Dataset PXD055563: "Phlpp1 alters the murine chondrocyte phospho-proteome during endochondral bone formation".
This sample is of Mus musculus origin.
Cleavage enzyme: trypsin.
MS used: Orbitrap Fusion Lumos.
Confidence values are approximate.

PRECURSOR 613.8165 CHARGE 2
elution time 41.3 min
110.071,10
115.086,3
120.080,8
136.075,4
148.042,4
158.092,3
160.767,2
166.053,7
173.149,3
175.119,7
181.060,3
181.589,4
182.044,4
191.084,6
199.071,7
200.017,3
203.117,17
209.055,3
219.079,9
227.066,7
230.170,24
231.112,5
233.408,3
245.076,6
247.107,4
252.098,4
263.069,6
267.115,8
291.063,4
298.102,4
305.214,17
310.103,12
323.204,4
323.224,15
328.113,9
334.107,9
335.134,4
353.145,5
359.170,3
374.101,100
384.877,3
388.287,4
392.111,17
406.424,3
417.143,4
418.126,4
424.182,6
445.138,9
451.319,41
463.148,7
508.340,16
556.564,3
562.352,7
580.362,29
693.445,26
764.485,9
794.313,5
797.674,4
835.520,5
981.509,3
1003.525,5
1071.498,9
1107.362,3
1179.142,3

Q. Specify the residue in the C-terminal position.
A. Lysine (K).

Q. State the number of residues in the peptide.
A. 8 amino acid residues.

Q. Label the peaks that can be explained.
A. 451.32 = y1 | 580.36 = y2 | 693.45 = y3 | 764.49 = y4 | 835.52 = y5 | 245.08 = b2 | 392.11 = b3 | 463.15 = b4 | 562.35 = y2-H2O | 227.07 = b2-H2O | 328.11 = b3-CH4SO | 374.10 = b3-H2O | 445.14 = b4-H2O | 191.08 = M[Oxidation]A-CO internal | 219.08 = M[Oxidation]A internal | 263.07 = DM[Oxidation] internal | 334.11 = DM[Oxidation]A internal | 305.21 = intact tag

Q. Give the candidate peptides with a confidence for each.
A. EDM[Oxidation]AALEK[TMTpro] (prob. 99%)

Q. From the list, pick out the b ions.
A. b2, b3 and b4.